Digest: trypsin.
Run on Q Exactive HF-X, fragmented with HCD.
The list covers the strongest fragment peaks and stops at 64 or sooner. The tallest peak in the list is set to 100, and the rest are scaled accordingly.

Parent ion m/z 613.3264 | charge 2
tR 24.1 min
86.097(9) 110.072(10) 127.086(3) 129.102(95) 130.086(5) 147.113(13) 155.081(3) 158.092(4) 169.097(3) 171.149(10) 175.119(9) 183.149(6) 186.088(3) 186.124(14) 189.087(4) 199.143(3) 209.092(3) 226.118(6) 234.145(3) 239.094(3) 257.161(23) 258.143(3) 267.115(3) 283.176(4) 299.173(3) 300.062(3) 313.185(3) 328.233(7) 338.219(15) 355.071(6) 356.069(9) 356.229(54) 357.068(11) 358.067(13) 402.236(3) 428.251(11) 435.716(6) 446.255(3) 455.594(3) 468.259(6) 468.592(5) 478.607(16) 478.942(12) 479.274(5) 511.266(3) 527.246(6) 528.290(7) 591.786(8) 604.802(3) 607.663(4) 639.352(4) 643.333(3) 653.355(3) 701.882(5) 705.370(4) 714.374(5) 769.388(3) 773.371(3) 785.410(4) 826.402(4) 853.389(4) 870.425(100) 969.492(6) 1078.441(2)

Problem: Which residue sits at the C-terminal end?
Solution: Arginine (R)

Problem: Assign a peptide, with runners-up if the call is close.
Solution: AGKVPNMPQQR (almost certain)

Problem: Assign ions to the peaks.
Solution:
175.119	y1
528.290	y4
773.371	y6
870.425	y7
435.716	y7 2+
969.492	y8
257.161	b3
356.229	b4
158.092	y1-NH3
511.266	y4-NH3
338.219	b4-H2O
328.233	a4